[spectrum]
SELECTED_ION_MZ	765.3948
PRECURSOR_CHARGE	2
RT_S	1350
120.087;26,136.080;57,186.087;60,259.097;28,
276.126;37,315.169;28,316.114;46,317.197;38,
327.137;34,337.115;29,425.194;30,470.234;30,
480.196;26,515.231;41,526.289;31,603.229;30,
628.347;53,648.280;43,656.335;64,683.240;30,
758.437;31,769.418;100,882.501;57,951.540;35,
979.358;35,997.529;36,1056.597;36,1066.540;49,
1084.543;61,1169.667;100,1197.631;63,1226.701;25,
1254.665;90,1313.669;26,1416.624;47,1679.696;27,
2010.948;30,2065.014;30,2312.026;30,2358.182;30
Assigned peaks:
mz,ion
648.280,y6
470.234,b4
656.335,b6 +SV
769.418,b7 +I
882.501,b8 +I
997.529,b9 +D
1254.665,b12 +SLG
316.114,y3-NH3
1066.540,b10-H2O
628.347,a6
186.087,internal GQ
Leading candidate: RTPDSVIIDSLGQE
Estimated confidence: almost certain
Calculated monoisotopic mass: 1528.7733 Da; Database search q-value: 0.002; Protein match: Phospholipid-transporting ATPase IA (ATP8A1, Q9Y2Q0); Measured neutral mass: 1528.775 Da; Order taken from the database: R1-D4, S5-V6, S10-G12, Q13-E14

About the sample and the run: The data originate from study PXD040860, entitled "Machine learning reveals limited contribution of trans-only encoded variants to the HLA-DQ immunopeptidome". Species: Homo sapiens. Sample details: run type: fraction series; strain: IHW09093; material: HLA-homozygous B lymphoblastoid cells; medium: RPMI with 15% fetal bovine serum and sodium pyruvate; extract: HLA-DQ-bound peptides (SPVL3 antibody affinity eluate); fraction: RP-HPLC fraction 22. Digestion: none; peptides measured without protease treatment. Instrument of acquisition: TripleTOF 5600.